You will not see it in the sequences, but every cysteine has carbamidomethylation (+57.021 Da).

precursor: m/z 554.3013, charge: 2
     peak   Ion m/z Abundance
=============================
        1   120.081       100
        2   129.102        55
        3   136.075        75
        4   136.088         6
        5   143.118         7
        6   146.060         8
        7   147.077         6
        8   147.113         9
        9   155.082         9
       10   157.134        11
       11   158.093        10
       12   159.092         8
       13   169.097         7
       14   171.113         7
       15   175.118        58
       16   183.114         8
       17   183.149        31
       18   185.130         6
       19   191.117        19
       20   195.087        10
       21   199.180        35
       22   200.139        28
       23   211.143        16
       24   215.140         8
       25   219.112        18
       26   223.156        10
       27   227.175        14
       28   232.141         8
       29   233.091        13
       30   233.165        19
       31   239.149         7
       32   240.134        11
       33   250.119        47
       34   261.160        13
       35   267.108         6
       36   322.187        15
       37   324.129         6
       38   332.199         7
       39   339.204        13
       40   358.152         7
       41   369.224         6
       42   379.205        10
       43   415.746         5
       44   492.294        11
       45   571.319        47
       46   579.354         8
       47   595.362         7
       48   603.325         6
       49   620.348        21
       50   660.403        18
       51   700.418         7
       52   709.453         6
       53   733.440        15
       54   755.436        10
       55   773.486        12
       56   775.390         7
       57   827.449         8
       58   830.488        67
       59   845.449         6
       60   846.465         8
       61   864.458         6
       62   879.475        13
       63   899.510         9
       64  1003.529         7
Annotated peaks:
- 175.118: y(1) +R
- 232.141: y(2) +G
- 379.205: y(3) +F
- 492.294: y(4) +I
- 620.348: y(5) +Q
- 733.440: y(6) +L
- 830.488: y(7) +P
- 415.746: y(7)^2+
- 158.093: y(1)-NH3
- 603.325: y(5)-NH3
- 250.119: a(2)
- 183.149: internal-PL-CO
- 211.143: internal-PL
- 233.165: internal-IF-CO
- 261.160: internal-IF
- 339.204: internal-PLQ
- 120.081: imm F
- 136.075: imm Y
Top candidate: NYPLQIFGR
Reliability: 99%
PTMs: none | Error: +0.7 ppm | Bond coverage: 7 of 8 | Protein match: Gamma-Glu-gamma-aminobutyraldehyde dehydrogenase, NAD(P)H-dependent (puuC, Q1LQL3) | Organism: Cupriavidus metallidurans

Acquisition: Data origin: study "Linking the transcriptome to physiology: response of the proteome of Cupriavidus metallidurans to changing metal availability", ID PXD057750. Taxonomy: Cupriavidus metallidurans CH34. Experimental condition: medium: Tris-buffered mineral salt medium with sodium gluconate. Protein digestion was performed with trypsin. The instrument in this experiment was Orbitrap Exploris 480; ions were fragmented by HCD.